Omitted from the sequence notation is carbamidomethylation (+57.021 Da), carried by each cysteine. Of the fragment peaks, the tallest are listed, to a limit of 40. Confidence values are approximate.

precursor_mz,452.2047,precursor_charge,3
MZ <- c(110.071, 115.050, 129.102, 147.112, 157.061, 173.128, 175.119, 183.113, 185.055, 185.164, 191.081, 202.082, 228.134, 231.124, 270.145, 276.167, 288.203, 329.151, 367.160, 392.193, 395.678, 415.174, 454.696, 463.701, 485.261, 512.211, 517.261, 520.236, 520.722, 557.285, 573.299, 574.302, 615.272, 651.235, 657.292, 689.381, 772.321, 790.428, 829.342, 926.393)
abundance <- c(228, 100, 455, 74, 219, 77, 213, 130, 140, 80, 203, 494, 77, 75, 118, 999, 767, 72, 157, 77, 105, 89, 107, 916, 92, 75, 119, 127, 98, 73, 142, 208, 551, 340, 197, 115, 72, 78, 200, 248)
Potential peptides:
* SNLNPGDHEDTR (0.99)
PTMs: none; Chemical formula: C53H83N19O23; Calculated mass: 1353.5909 Da; Share of listed intensity explained: 54%; Protein match: A-kinase anchor protein SPHKAP (SPHKAP, Q2M3C7); Residues: 364-375; Order not shown by the fragments: S1-N2, E9-D10
Fragment matches: immonium H 110.071, y1 175.119, b2-NH3 185.055, b2 202.082, int. NL 228.134, y2 276.167, y5++ 329.151, y7++ 415.174, y8-H2O++ 454.696, y8++ 463.701, y9-NH3++ 512.211, y4 520.236, y9++ 520.722, int. PGDHED 651.235, y5 657.292, y6 772.321, y7 829.342, y8 926.393

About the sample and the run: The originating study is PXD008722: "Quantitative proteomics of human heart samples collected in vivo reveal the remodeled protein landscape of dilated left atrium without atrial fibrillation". Sample from Homo sapiens. The sample: material: right atrium biopsy; clinical group: mitral valve regurgitation; fraction: 5. The protease used was trypsin. How were the spectra acquired? On Q Exactive, using HCD.